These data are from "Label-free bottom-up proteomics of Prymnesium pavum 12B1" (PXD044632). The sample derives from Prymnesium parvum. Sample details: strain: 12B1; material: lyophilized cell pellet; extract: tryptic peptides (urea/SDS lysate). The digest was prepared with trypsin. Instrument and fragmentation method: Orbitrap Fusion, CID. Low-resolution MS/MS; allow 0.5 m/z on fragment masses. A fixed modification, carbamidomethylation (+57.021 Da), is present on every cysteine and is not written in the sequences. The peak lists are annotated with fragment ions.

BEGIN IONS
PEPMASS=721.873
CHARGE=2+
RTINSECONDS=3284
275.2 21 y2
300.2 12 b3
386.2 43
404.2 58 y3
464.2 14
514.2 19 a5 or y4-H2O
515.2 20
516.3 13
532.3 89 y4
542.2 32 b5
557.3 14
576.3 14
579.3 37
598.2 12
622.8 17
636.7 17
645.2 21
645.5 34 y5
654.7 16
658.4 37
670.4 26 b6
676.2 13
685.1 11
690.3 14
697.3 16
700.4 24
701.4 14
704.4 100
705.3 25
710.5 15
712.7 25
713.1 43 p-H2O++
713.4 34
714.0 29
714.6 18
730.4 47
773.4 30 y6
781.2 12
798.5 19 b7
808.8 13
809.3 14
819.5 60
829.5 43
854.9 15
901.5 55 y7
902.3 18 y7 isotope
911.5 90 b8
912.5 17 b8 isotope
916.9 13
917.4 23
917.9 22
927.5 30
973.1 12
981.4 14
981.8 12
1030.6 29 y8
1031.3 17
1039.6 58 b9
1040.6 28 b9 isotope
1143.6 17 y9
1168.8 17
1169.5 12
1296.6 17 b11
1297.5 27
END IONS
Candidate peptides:
1. VAELEQQLQEQK 99%
Modifications: none
Chemical formula: C61H103N17O23
Monoisotopic mass: 1441.7413 Da
Explained intensity: 41%
Bond coverage: 9 of 11
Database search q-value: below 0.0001
Protein match: Cilia- and flagella-associated protein 157 (AB1Y20_000492, A0AB34K4W3)
Protein's organism: Prymnesium parvum
Observed mass: 1441.731 Da
Order not fixed by the main ion series: V1-E3